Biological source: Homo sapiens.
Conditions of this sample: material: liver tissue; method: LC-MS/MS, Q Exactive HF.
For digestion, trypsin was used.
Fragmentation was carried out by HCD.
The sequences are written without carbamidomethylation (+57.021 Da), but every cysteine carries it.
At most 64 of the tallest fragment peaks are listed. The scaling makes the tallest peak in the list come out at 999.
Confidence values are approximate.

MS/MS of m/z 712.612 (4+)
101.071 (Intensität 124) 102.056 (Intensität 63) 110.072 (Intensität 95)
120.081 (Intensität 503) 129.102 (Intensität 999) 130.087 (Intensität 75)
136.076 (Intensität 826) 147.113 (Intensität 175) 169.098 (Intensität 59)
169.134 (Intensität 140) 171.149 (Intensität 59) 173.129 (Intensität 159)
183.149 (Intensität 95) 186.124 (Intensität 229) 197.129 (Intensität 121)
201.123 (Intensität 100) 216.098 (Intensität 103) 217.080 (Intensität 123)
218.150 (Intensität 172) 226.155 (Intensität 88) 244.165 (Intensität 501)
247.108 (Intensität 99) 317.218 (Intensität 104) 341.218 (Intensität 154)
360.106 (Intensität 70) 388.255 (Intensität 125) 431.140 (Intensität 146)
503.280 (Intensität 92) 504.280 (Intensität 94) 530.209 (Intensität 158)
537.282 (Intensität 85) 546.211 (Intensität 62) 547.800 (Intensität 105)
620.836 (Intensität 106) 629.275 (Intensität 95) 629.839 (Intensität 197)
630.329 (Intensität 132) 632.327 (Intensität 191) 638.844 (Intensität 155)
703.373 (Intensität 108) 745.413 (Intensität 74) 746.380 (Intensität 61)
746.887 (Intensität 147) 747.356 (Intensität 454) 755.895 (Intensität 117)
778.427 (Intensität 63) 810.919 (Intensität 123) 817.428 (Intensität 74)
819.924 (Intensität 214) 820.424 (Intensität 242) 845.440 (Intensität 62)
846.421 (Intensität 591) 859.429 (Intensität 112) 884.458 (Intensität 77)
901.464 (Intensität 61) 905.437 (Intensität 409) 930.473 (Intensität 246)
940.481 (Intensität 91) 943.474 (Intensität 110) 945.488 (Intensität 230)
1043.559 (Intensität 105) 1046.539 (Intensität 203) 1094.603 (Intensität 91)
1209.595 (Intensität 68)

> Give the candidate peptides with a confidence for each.
* GKPIHHFLGTSTFSQYTVVDEN(+0.98)AVAK	0.99

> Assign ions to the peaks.
immonium Q = 101.071; immonium E = 102.056; immonium H = 110.072; immonium F = 120.081; y1-H2O = 129.102; y1-NH3 = 130.087; immonium Y = 136.076; y1 = 147.113; b2-NH3 = 169.098; b2 = 186.124; y2-NH3 = 201.123; internal SQ = 216.098; y2 = 218.150; internal KP = 226.155; y3 = 317.218; internal DEN(+0.98) = 360.106; y4 = 388.255; internal DEN(+0.98)A = 431.140; y5 = 503.280; b12-H2O++ = 629.839; b12-NH3++ = 630.329; y6 = 632.327; b12++ = 638.844; b13-H2O++ = 703.373; internal PIHHFL = 745.413; b14-H2O++ = 746.887; y7 = 747.356; b14++ = 755.895; b15-H2O++ = 810.919; b15++ = 819.924; b15++ M+1 = 820.424; y8 = 846.421; b16++ = 901.464; b17-NH3++ = 943.474; y9 = 945.488; y10 = 1046.539; y11 = 1209.595

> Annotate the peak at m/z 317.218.
m/z 317.218 is labelled y3, which refers to the last 3 residues (VAK), charge 1+.